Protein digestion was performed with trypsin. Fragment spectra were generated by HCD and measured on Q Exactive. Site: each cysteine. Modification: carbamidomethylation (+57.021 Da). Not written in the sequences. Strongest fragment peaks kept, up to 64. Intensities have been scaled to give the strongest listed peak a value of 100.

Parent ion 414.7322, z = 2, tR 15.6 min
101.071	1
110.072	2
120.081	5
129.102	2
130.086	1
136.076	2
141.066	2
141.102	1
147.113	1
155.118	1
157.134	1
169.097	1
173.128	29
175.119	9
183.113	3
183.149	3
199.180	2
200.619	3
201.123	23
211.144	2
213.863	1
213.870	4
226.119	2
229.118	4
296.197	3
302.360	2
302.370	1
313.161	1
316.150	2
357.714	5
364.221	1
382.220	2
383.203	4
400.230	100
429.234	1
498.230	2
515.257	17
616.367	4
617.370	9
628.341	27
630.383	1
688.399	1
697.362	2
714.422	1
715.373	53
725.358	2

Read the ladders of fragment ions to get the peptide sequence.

The precursor m/z of 414.7322 at charge 2+ translates to a neutral mass of 827.450 Da.

y ions read from the C-terminal end; the starting point is water plus a proton (19.018):
y1 175.119: +156.101 = R
y3 400.230: +225.111 = a mass that would fit P + Q
y4 515.257: +115.027 = D
y5 628.341: +113.084 = L/I
y6 715.373: +87.032 = S
MH+ - last y ion: 113.08 = L/I

b series, N-terminal residue first, counted from a proton (1.007):
b2 201.123: +200.116 = a mass that would fit L/I + S, or T + V
b4 429.234: +228.111 = a mass that would fit D + L/I, or E + V, or M + P
Last b ion to whole peptide (MH+, less water): 381.21 = an unresolved gap

Reading, N- to C-terminus: LSLD(225.111 Da)R (unresolved stretches are given as masses). L stands for leucine or isoleucine, which have the same mass.

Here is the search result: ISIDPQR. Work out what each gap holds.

- PQ: calculated 225.111, observed 225.111
Its calculated mass is 827.450 Da, and the precursor gives 827.450.

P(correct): 99%
Peak labels: 175.119 -> y1; 400.230 -> y3; 515.257 -> y4; 628.341 -> y5; 715.373 -> y6; 201.123 -> b2; 429.234 -> b4; 382.220 -> y3-H2O; 383.203 -> y3-NH3; 498.230 -> y4-NH3; 697.362 -> y6-H2O; 183.113 -> b2-H2O; 296.197 -> b3-H2O; 173.128 -> a2; 226.119 -> internal-PQ; 229.118 -> internal-ID; 316.150 -> internal-SID; 101.071 -> imm Q